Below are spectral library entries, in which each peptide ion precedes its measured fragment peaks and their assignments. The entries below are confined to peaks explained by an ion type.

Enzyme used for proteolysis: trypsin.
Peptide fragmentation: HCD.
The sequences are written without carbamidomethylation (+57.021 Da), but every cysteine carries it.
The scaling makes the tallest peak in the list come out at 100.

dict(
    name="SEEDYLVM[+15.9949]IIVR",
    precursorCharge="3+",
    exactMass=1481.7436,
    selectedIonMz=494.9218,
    data={
    136.076: (68, "immonium Y"),
    175.119: (62, "y1"),
    189.087: (54, "a2"),
    217.082: (48, "b2"),
    257.161: (6, "y2-17"),
    274.188: (24, "y2"),
    387.272: (56, "y3"),
    392.182: (8, "internal-DYL"),
    408.142: (7, "internal-EDY"),
    461.152: (18, "b4"),
    500.356: (70, "y4"),
    583.394: (100, "y5-64"),
    596.220: (8, "a5"),
    606.206: (8, "b5-18"),
    624.217: (15, "b5"),
    647.389: (52, "y5"),
    682.460: (35, "y6-64"),
    737.300: (6, "b6"),
    746.460: (20, "y6"),
    795.544: (7, "y7-64")
}
)
ID confidence: almost certain, 99%

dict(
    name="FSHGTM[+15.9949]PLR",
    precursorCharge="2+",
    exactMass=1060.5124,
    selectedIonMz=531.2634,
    data={
    110.072: (60, "immonium H"),
    120.081: (16, "immonium F"),
    158.093: (8, "y1-17"),
    175.119: (41, "y1"),
    207.113: (8, "a2"),
    288.203: (11, "y2"),
    354.156: (10, "b3-18"),
    368.229: (6, "y3-17"),
    372.166: (6, "b3"),
    382.214: (44, "y7-64(2+)"),
    385.256: (11, "y3"),
    405.208: (6, "y7-18(2+)"),
    414.213: (29, "y7(2+)"),
    425.730: (10, "y8-64(2+)"),
    457.730: (9, "y8(2+)"),
    468.293: (15, "y4-64"),
    499.265: (8, "precursor-64(2+)"),
    569.341: (16, "y5-64"),
    626.362: (100, "y6-64"),
    633.336: (4, "y5"),
    690.361: (32, "y6"),
    763.421: (17, "y7-64"),
    850.455: (5, "y8-64")
}
)
ID confidence: almost certain, 99%

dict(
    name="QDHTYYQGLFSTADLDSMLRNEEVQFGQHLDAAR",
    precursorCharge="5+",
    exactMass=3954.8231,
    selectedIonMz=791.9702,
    data={
    101.072: (6, "a1"),
    120.081: (100, "immonium F"),
    136.076: (48, "immonium Y"),
    171.114: (6, "internal-GL"),
    173.092: (5, "internal-TA"),
    175.119: (17, "y1"),
    201.123: (14, "internal-DL-28"),
    229.118: (7, "internal-DL"),
    288.120: (6, "internal-TAD"),
    317.194: (22, "y3"),
    341.685: (15, "y6(2+)"),
    375.151: (5, "internal-STAD"),
    432.221: (6, "y4"),
    434.222: (8, "y8(2+)"),
    482.199: (5, "b4"),
    497.206: (9, "b8(2+)"),
    507.762: (6, "y9(2+)"),
    545.304: (17, "y5"),
    563.281: (7, "y10-17(2+)"),
    682.363: (14, "y6"),
    777.048: (6, "y20(3+)"),
    808.323: (7, "b6"),
    815.386: (9, "y21(3+)"),
    839.070: (25, "y22(3+)"),
    867.444: (36, "y8"),
    872.751: (5, "y23(3+)"),
    901.766: (9, "y24(3+)"),
    936.385: (6, "b7"),
    976.384: (16, "b8-17"),
    993.405: (40, "b8"),
    1007.494: (6, "y17(2+)"),
    1014.509: (32, "y9"),
    1106.490: (31, "b9"),
    1108.525: (21, "y19(2+)"),
    1142.577: (8, "y10"),
    1222.582: (9, "y21(2+)"),
    1223.083: (20, "y21(2+) iso1"),
    1258.104: (8, "y22(2+)"),
    1258.609: (15, "y22(2+) iso1")
}
)
ID confidence: almost certain, 99%